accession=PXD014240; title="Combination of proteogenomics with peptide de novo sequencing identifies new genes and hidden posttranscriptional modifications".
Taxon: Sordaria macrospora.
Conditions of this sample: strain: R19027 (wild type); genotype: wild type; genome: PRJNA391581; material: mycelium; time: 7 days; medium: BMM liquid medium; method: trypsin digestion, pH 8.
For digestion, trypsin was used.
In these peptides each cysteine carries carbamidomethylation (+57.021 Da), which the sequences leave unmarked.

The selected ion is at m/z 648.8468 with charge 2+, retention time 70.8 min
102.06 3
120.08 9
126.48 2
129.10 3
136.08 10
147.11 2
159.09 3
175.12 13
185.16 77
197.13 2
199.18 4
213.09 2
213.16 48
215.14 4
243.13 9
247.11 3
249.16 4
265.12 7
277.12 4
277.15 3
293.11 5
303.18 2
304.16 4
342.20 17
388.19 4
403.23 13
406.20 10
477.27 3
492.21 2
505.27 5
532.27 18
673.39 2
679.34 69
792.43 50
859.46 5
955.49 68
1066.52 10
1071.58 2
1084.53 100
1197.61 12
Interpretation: VLEYLFEVER, confident
Modified residues: none; Molecular formula: C61H93N13O18; Mass error: +2.2 ppm; Intensity explained: 95%; Bonds covered: 9 of 9; Protein match: Uncharacterized protein (SMACR_00075, A0A8S8ZJZ7); Taxon: Sordaria macrospora; Measured neutral mass: 1295.679 Da; Order taken from the database: none
Fragment assignments: 1084.53 -> y8, 185.16 -> a2, 679.34 -> y5, 955.49 -> y7, 792.43 -> y6, 213.16 -> b2, 532.27 -> y4, 342.20 -> b3, 403.23 -> y3, 175.12 -> y1, 1197.61 -> y9, 136.08 -> immonium Y, 406.20 -> int. LEY, 1066.52 -> y8-H2O, 120.08 -> immonium F, 243.13 -> int. LE, 265.12 -> int. EY-CO, 505.27 -> b4, 293.11 -> int. EY, 277.12 -> int. FE, 388.19 -> int. LEY-H2O, 304.16 -> y2, 249.16 -> int. YL-CO, 215.14 -> int. LE-CO, 277.15 -> int. YL, 477.27 -> a4, 102.06 -> immonium E